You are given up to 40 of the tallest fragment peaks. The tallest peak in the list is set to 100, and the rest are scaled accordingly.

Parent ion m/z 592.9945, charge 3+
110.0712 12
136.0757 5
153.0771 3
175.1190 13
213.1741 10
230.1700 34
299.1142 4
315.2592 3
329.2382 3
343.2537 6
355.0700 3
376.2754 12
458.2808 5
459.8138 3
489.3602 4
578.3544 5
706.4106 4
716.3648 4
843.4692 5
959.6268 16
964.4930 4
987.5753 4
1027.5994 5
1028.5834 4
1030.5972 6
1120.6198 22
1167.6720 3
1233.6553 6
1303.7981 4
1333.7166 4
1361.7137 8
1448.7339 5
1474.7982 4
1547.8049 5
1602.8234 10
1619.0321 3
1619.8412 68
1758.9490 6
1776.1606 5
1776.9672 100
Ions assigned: y1 = 175.1190, y9 = 1448.7339, b1 = 329.2382, b2 = 458.2808, b4 = 716.3648, b6 = 1233.6553, b7 = 1361.7137, b8 = 1474.7982, a7 = 1333.7166, precursor = 1776.9672, tag ion = 230.1700
Putative peptide: [+229.1629]-VEEEC[+57.0215]K[+229.1629]QLQR
ID confidence: 90%
Competing matches: nothing close
Precursor error: +0.6 ppm; Share of listed intensity explained: 43%; Bonds covered: 7 of 9; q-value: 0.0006; Taxon: Homo sapiens; Measured neutral mass: 1775.962 Da

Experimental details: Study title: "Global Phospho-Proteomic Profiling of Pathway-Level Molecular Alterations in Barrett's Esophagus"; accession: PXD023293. The sample originates from Homo sapiens. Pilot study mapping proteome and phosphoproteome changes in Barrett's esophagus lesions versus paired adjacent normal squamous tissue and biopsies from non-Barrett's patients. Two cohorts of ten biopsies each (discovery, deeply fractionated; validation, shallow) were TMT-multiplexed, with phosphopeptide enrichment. Biopsies lysed in 8 M urea, homogenized, reduced/alkylated, trypsin digested, TMT-11plex labelled and pooled; offline reverse-phase fractionation (discovery cohort); TiO2 phosphopeptide enrichment; Easy nLC 1200 nanoflow LC on Q Exactive HF-X, HCD; MaxQuant search. Recorded for this sample: material: esophageal biopsy; multiplexed: Barrett's esophagus, paired adjacent normal and non-Barrett's control biopsies. The protease used was trypsin. Instrument | Q Exactive HF-X. The software merged each recognised isotope cluster into one peak at charge 1.